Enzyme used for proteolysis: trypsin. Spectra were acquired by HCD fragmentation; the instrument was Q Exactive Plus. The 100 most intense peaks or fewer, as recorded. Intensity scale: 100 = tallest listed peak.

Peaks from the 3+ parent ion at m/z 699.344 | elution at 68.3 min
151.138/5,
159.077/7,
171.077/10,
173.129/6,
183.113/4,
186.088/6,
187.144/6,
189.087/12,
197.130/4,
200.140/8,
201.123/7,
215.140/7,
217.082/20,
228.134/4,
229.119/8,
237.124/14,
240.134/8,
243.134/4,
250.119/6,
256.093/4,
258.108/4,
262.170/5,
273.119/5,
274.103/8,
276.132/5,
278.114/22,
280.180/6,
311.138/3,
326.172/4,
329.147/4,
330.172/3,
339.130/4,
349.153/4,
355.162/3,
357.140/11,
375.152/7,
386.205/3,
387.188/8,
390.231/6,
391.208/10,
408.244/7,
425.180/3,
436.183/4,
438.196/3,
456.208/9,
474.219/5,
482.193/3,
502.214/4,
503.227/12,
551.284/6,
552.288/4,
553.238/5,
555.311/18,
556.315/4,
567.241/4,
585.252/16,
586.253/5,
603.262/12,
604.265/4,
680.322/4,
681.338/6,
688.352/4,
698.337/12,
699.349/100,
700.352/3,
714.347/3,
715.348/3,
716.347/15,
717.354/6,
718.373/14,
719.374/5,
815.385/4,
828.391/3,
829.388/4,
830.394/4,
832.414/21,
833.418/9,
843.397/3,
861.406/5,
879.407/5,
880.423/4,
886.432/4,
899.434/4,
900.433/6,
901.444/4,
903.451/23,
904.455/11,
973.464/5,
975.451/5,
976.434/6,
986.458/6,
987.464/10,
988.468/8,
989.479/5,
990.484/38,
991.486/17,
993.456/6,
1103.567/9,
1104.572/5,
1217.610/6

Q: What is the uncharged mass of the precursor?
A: Neutral mass = 3 × (m/z − 1.00728) = 2095.010 Da.

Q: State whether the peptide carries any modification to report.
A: Yes, it carries a SILAC label on K18.

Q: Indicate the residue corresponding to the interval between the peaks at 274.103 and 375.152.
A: Difference 101.049, in line with threonine (T) (residue mass 101.048).

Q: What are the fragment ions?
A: y1 151.14 | GT internal 159.08 | TV-CO internal 173.13 | TV-H2O internal 183.11 | AN internal 186.09 | a2 189.09 | NL-CO internal 200.14 | TV internal 201.12 | EI-CO internal 215.14 | b2 217.08 | NL internal 228.13 | VE internal 229.12 | EI internal 243.13 | YN-CO internal 250.12 | b3-H2O 256.09 | QE internal 258.11 | y2-H2O 262.17 | SAN internal 273.12 | b3 274.10 | YN internal 278.11 | y2 280.18 | YF internal 311.14 | ANY internal 349.15 | b4-H2O 357.14 | b4 375.15 | NLSA internal 386.21 | GTVE internal 387.19 | y3-H2O 390.23 | y3-NH3 391.21 | y3 408.24 | NYF internal 425.18 | SANY internal 436.18 | b5-H2O 456.21 | b5 474.22 | NYFQ internal 553.24 | y4 555.31 | y4 13C 556.32 | b6-H2O 585.25 | b6-H2O 13C 586.25 | b6 603.26 | b6 13C 604.27 | a7 688.35 | b7 716.35 | b7 13C 717.35 | y5 718.37 | y5 13C 719.37 | y6-NH3 815.39 | y6 832.41 | y6 13C 833.42 | b8-H2O 861.41 | b8 879.41 | y7-NH3 886.43 | y7 903.45 | y7 13C 904.46 | y8-NH3 973.46 | b9-H2O 975.45 | b9-NH3 976.43 | y8 990.48 | y8 13C 991.49 | b9 993.46 | y9 1103.57 | y9 13C 1104.57 | y10 1217.61

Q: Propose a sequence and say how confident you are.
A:
* TDGTVEIYNLSANYFQEK(+4.03) (confident)

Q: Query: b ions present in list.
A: b2, b3, b4, b5, b6, b7, b8 and b9.